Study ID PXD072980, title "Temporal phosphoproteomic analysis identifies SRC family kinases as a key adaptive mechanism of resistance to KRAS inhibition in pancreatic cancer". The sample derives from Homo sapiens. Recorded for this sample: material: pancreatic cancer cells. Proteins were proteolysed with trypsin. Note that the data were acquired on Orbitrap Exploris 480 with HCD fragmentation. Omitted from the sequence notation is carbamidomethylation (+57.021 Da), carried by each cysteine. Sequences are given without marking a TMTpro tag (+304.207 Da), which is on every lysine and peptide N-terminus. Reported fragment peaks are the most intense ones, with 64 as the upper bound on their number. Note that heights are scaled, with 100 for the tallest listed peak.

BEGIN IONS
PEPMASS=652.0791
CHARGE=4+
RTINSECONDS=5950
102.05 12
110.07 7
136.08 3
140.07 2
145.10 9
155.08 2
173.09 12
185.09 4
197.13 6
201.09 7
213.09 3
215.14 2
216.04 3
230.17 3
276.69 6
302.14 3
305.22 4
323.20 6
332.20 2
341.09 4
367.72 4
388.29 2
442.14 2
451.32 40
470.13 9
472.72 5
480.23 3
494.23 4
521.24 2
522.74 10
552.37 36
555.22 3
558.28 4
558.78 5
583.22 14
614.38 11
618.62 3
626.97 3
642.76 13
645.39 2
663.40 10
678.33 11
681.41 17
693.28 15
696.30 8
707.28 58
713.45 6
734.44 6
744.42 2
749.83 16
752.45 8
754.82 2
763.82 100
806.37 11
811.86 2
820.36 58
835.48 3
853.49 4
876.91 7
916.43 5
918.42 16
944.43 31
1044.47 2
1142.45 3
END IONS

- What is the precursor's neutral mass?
  Neutral mass: 2604.287 Da; formula: (m/z − 1.00728) × 4.

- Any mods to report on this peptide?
  Yes, the peptide carries phosphorylation on Y7.

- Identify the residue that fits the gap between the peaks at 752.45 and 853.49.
  Observed 101.04, residue mass 101.05, matched to threonine (T).

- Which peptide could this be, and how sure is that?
  EEDEHPY(ph)ELLLTAETK (confidence 99%)

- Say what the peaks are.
  y1 = 451.32, y2 = 552.37, y2^2 = 276.69, y3 = 681.41, y4 = 752.45, y5 = 853.49, b3 = 678.33, b5 = 944.43, b5^2 = 472.72, b6^2 = 521.24, b7^2 = 642.76, b8^2 = 707.28, b9^2 = 763.82, b10^2 = 820.36, b11^2 = 876.91, y3-18 = 663.40, y3-18^2 = 332.20, y4-18 = 734.44, y4-18^2 = 367.72, y5-18 = 835.48, b9-18^2 = 754.82, b12-18^2 = 918.42, a5 = 916.43, int(TA-28) = 145.10, int(TA-18) = 155.08, int(TA) = 173.09, int(LT-18) = 197.13, int(AE) = 201.09, int(LT) = 215.14, int(TAE) = 302.14, int(PY(ph)) = 341.09, int(PY(ph)E) = 470.13, int(PY(ph)EL) = 583.22, int(PY(ph)ELL) = 696.30, imm(E) = 102.05, imm(H) = 110.07, imm(Y) = 136.08, imm(Y(ph)) = 216.04, whole tag = 305.22

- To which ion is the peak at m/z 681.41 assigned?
  m/z 681.41 represents y3, namely the last 3 residues (ETK), charge 1+.

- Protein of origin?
  Ankyrin repeat and SAM domain-containing protein 1A (ANKS1A, Q92625), residues 449 to 464.

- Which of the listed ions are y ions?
  y1, y2, y3, y4 and y5.

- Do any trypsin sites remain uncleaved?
  None.